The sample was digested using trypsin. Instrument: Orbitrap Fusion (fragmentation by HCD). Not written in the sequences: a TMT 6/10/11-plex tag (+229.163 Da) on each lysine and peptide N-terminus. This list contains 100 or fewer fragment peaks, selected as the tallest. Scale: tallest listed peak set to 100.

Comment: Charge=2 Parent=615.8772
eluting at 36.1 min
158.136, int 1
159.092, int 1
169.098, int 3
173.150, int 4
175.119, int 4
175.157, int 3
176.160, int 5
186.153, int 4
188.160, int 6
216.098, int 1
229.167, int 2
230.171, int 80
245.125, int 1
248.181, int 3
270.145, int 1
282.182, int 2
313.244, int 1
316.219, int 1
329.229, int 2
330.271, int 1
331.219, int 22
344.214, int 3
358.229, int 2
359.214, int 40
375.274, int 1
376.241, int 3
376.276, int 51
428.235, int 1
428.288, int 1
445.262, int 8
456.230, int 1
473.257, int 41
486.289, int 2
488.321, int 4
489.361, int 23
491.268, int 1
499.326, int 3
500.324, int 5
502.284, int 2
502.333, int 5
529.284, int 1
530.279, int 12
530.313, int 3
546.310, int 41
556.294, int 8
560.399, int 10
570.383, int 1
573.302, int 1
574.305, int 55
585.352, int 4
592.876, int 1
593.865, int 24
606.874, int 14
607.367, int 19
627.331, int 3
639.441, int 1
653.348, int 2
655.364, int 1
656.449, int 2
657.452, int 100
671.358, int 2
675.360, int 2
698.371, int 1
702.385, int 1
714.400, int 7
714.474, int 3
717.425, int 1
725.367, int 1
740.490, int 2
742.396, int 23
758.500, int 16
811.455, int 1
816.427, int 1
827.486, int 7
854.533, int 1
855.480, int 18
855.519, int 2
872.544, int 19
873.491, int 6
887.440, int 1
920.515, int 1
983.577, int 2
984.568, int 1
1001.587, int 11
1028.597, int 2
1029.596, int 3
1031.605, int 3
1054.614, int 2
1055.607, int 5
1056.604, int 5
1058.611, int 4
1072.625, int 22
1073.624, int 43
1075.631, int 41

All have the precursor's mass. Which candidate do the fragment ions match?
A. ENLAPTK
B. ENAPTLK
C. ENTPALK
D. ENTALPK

C fits best. Matched fragment ions of the b and y series: 6 for A, 8 for B, 13 for C and 9 for D.

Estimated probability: 99%
Assigned peaks:
mz,ion
169.098,int PA
216.098,int NT
230.171,intact tag
270.145,int TPA
282.182,int PAL
329.229,y4 2+
331.219,a1
359.214,b1
376.276,y1
445.262,a2
456.230,b2-NH3
473.257,b2
489.361,y2
546.310,a3
556.294,b3-H2O
560.399,y3
574.305,b3
606.874,p-H2O 2+
607.367,p-NH3 2+
639.441,y4-H2O
653.348,b4-H2O
657.452,y4
671.358,b4
714.400,a5
725.367,b5-NH3
740.490,y5-H2O
742.396,b5
758.500,y5
827.486,a6
854.533,y6-H2O
855.480,b6
855.519,y6-NH3
872.544,y6